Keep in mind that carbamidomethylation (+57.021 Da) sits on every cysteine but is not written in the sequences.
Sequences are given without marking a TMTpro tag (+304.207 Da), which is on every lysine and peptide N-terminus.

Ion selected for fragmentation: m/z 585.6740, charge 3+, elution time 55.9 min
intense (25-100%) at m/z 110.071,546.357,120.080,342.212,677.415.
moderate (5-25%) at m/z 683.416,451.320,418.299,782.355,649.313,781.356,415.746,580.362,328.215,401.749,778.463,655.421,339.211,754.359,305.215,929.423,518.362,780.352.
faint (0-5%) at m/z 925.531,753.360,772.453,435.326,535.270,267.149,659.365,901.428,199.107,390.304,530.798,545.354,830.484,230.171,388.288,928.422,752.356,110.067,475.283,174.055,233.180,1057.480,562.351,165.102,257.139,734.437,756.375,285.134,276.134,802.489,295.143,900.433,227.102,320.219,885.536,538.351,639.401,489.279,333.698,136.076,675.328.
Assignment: LQHFFTPEK, probability 0.99
Formula: C71[13C]14H129N15[15N]4O20
Calculated monoisotopic mass: 1754.0012 Da
Error: -0.6 ppm
Cleavages seen: 8 of 8
Species: Homo sapiens
Annotation: 110.071 [imm(H)] | 120.080 [imm(F)] | 199.107 [TP internal] | 227.102 [PE internal] | 257.139 [HF-CO internal] | 267.149 [FF-CO internal] | 285.134 [HF internal] | 295.143 [FF internal] | 305.215 [tag ion] | 333.698 [b3-NH3++] | 339.211 [y3++] | 342.212 [b3++] | 390.304 [a1] | 415.746 [b4++] | 418.299 [b1] | 451.320 [y1] | 489.279 [b5++] | 518.362 [a2] | 530.798 [b6-H2O++] | 546.357 [b2] | 562.351 [y2-H2O] | 580.362 [y2] | 655.421 [a3] | 677.415 [y3] | 683.416 [b3] | 778.463 [y4] | 802.489 [a4] | 830.484 [b4] | 925.531 [y5]

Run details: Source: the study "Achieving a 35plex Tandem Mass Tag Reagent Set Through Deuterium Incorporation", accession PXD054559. Organism: Homo sapiens. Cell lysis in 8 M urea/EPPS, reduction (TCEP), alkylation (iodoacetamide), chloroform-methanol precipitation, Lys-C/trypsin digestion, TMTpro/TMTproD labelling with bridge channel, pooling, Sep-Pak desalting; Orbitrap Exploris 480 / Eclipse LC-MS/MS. Recorded for this sample: material: cells. Proteins were subjected to digestion with trypsin. The technique used to fragment the peptides was HCD.